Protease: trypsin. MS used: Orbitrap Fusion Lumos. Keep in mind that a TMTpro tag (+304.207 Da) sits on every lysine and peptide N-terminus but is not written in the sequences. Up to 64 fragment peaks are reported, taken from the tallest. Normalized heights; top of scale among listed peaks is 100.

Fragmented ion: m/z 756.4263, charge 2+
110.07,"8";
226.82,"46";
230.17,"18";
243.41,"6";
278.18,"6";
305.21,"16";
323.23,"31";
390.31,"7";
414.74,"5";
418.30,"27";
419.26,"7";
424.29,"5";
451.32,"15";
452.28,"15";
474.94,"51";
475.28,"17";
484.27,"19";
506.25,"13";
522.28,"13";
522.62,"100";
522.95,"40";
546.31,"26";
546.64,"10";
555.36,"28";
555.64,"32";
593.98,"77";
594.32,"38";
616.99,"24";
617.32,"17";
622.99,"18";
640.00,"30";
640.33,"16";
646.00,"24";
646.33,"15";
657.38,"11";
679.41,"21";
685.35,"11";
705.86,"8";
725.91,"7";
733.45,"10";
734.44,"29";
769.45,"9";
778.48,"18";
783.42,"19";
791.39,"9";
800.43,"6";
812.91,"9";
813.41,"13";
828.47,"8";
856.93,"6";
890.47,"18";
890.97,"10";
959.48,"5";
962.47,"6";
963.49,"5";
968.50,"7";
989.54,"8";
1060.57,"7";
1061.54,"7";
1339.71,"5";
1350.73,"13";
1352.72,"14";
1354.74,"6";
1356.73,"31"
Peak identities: 451.32 [y1]; 769.45 [y4]; 989.54 [y6]; 1060.57 [y7]; 452.28 [b1]; 800.43 [b5]; 1061.54 [b7]; 522.28 [y7-NH3^2]; 424.29 [a1]; 305.21 [whole tag]
Top hit: FAGYGFNK (prob. 0.90)
Precursor error: -3.2 ppm | Share of listed intensity explained: 9% | Bond coverage: 5 of 7 | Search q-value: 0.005 | Residues the ladder does not order: G3-Y4, F6-N7